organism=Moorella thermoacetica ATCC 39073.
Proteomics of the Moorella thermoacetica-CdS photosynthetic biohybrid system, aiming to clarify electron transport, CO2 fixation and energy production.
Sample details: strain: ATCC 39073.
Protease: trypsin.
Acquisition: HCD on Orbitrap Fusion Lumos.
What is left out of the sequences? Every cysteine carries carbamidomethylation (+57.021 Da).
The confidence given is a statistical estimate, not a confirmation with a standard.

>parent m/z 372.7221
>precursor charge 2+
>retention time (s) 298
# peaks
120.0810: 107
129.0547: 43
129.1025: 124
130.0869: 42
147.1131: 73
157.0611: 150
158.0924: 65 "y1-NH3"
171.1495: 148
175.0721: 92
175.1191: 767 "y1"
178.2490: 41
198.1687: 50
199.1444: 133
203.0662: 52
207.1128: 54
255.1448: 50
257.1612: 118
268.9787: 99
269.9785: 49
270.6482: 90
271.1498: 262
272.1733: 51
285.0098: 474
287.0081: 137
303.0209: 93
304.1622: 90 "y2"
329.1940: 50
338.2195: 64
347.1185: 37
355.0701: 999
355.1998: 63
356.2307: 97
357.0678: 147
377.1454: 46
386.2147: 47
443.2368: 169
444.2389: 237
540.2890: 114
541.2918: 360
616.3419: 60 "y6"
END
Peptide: KGLAAER
Assignment confidence: 90%
Modifications: none
Molecular formula: C31H57N11O10
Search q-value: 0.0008
Measured neutral mass: 743.430 Da